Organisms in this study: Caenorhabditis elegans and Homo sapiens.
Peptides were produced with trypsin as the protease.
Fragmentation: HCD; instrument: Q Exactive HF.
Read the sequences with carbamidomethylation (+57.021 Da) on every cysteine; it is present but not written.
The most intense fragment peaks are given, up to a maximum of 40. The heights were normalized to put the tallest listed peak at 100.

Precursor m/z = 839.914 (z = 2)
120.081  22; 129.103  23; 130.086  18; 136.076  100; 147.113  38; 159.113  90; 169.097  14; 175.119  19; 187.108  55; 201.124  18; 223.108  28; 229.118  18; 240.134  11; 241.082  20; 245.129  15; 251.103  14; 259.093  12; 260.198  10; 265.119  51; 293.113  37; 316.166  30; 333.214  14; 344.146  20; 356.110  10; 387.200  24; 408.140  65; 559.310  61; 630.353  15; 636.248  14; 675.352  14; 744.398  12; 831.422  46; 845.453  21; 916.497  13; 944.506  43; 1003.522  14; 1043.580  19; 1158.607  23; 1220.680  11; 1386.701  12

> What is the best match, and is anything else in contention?
YEDLDVLSNAPESVK (0.99)

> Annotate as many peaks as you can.
129.103 y1-H2O, 130.086 y1-NH3, 136.076 imm Y, 147.113 y1, 159.113 internal SV-CO, 169.097 internal AP, 187.108 internal SV, 201.124 internal LS, 229.118 internal DL, 265.119 a2, 293.113 b2, 333.214 y3, 344.146 internal DLD, 408.140 b3, 559.310 y5, 630.353 y6, 636.248 b5, 744.398 y7, 831.422 y8, 944.506 y9, 1043.580 y10, 1158.607 y11, 1386.701 y13

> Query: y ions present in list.
y1, y3, y5, y6, y7, y8, y9, y10, y11 and y13.

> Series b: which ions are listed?
b2, b3 and b5.

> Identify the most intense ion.
m/z 136.076, ion imm Y, the immonium ion of tyrosine.

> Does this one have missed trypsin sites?
Zero missed sites.